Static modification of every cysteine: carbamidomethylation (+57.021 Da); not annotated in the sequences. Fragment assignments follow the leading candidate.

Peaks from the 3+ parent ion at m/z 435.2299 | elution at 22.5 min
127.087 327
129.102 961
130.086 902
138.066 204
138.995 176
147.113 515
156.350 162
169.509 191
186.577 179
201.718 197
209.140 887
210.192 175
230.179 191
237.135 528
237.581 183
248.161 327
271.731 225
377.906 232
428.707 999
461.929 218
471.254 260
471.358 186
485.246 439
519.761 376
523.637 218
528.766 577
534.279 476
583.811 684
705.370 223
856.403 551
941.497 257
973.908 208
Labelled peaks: y1 +K = 147.113; y2 +T = 248.161; y10^2 = 534.279; y11^2 +V = 583.811; b2 +HV = 237.135; b8 = 856.403; b8^2 = 428.707; b9^2 +I = 485.246; b10^2 +S = 528.766; y1-H2O = 129.102; y1-NH3 = 130.086; b10-H2O^2 = 519.761; a2 = 209.140
Possible identities:
* HVGRYEGGISTK (prob. 0.99)
Molecular formula: C56H90N18O18 | Calculated monoisotopic mass: 1302.6680 Da | Intensity explained: 67%

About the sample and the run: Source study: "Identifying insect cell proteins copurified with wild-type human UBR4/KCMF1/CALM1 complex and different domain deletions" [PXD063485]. The sample was taken from Trichoplusia ni. Proteolysis: trypsin. Instrument: Orbitrap Exploris 480, HCD.